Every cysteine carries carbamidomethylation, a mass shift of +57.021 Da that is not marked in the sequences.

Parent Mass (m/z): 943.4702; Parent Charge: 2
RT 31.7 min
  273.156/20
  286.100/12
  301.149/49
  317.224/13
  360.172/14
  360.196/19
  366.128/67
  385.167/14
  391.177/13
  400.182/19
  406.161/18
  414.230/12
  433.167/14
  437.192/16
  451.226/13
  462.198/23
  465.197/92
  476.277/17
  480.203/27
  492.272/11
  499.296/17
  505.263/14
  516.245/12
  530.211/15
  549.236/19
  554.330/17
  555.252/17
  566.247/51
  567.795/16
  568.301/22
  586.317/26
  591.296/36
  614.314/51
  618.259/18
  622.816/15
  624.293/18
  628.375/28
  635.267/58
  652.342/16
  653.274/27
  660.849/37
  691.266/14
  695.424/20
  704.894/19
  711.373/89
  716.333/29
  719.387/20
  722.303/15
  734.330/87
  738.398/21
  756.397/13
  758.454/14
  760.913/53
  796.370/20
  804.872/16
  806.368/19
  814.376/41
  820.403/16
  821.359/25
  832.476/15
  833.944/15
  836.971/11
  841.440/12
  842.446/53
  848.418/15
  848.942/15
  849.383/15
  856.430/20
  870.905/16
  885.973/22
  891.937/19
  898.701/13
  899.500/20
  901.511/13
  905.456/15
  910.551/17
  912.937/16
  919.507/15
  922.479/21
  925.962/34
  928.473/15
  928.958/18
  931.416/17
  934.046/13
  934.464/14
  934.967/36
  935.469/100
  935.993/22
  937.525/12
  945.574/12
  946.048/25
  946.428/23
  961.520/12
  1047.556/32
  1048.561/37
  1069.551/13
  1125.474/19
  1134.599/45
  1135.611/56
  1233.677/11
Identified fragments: y4 476.277; y5 +D 591.296; y6 +K 719.387; y7 +L 832.476; y8 +S 919.507; y9 +Q 1047.556; y10 +S 1134.599; y10^2 567.795; y11 +V 1233.677; y12^2 +S 660.849; y13^2 +T 711.373; y14^2 +V 760.913; y15^2 +Y 842.446; b3 +SDY 366.128; b4 +V 465.197; b5 +T 566.247; b6 +S 653.274; y8-18 901.511; y12-17^2 652.342; y15-17^2 833.944; b6-18 635.267; b7-18 734.330; b8-18 821.359; b15-18^2 804.872; precursor-18^2 934.464; precursor-17^2 934.967; y10^2 isotope 568.301; y9 isotope 1048.561; y10 isotope 1135.611
Rank 1: SDYVTSVSQSLKDDTLK
Confidence: 99%
Modifications: none | Explained intensity: 43% | Cleavages seen: 12 of 16 | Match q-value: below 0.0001 | Observed mass: 1884.926 Da

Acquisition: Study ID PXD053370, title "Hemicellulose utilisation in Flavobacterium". The biological material was derived from Flavobacterium sp. F52. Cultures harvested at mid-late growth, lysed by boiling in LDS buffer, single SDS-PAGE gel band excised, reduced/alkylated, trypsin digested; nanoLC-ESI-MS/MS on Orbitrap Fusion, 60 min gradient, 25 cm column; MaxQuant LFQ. The sample: strain: DSM2064 (UW101); material: whole cells; medium: minimal A medium with glucose. enzyme=trypsin. The mass spectrometer used for acquisition was Orbitrap Fusion.